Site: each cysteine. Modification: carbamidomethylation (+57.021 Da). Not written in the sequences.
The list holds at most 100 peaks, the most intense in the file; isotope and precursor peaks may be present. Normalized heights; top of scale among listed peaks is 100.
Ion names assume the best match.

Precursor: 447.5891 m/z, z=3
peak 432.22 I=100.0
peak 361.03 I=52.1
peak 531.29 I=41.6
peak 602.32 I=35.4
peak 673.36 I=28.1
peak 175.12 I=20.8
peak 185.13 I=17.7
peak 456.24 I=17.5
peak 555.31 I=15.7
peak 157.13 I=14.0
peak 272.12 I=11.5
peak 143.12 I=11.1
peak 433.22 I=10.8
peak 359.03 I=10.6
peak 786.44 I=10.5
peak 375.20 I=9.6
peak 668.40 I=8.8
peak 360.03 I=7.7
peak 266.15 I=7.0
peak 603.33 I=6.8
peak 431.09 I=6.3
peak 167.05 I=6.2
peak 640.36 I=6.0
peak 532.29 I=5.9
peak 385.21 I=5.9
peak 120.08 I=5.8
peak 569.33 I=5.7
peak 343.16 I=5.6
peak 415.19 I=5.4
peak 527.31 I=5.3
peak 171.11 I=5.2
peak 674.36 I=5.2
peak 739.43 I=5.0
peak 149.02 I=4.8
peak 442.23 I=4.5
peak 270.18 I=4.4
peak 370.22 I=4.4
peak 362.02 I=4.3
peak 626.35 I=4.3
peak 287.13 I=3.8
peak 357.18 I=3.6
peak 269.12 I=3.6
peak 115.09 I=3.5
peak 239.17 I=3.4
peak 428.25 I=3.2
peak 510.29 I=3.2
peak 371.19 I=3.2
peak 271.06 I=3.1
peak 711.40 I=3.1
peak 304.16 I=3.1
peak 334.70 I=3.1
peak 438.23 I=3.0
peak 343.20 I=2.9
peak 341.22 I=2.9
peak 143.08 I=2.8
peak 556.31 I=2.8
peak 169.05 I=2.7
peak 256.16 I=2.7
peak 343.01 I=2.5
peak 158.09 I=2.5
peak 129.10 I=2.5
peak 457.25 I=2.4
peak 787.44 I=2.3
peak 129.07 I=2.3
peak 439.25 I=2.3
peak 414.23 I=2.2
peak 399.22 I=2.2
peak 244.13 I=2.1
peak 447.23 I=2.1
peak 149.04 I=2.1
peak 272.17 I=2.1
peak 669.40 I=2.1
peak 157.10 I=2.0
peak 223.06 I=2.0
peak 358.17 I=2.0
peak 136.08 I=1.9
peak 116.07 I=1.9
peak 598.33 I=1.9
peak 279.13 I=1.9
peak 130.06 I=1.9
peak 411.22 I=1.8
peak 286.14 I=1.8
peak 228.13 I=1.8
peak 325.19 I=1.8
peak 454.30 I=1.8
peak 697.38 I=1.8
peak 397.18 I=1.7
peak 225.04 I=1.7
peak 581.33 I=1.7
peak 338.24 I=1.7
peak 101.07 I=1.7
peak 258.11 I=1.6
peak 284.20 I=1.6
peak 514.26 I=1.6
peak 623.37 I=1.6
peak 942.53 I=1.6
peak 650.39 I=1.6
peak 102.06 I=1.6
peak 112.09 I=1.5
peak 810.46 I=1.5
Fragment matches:
- y1+, 175.12
- y2+, 304.16
- y3+, 375.20
- y4+, 432.22
- y5+, 531.29
- y5++, 266.15
- y6+, 602.32
- y7+, 673.36
- y8+, 786.44
- y10+, 942.53
- b2+, 185.13
- b3+, 284.20
- b4+, 399.22
- b5+, 456.24
- b6+, 555.31
- b7+, 668.40
- b8+, 739.43
- b9+, 810.46
- y1-NH3+, 158.09
- y2-NH3+, 287.13
- y3-NH3+, 358.17
- y4-NH3+, 415.19
- y5-NH3+, 514.26
- b5-H2O+, 438.23
- b7-H2O+, 650.39
- a2+, 157.13
- a6+, 527.31
- internal-GA-CO, 101.07
- internal-AA-CO, 115.09
- internal-GA, 129.07
- internal-GV-CO, 129.10
- internal-AA, 143.08
- internal-AV-CO, 143.12
- internal-GV, 157.10
- internal-AV, 171.11
- internal-AVG, 228.13
- internal-LAA, 256.16
- internal-GAE, 258.11
- internal-GVL, 270.18
- internal-VDG, 272.12
- internal-AVD, 286.14
- internal-GVLA, 341.22
- internal-AVDG, 343.16
- internal-VGAE, 357.18
- internal-VDGV, 371.19
- internal-DGVL, 385.21
- immonium E, 102.06
- immonium R-NH3, 112.09
- y4+ isotope, 433.22
- b5+ isotope, 457.25
- y5+ isotope, 532.29
- b6+ isotope, 556.31
- y6+ isotope, 603.33
- b7+ isotope, 669.40
- y7+ isotope, 674.36
- y8+ isotope, 787.44
Best hit: LAVDGVLAAVGAER, 0.99
Precursor mass error: -0.4 ppm
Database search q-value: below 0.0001
Source protein: Ubiquitin carboxyl-terminal hydrolase (AXG93_2381s1230, A0A176VP45)
Location: 136-149
Neutral mass: 1339.745 Da
Residues whose order the peaks leave open: L1-A2

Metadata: organism=Marchantia polymorpha. Conditions of this sample: run type: fraction series; material: thallus with rhizoids; pooled conditions: Tak-1, Tak-2, Mpfer-1, Mpmri-1; extract: strong cation exchange fractionation; fraction: SCX fraction 8. The sample was digested using trypsin. Mass spectrometer Q Exactive Plus, fragmentation HCD.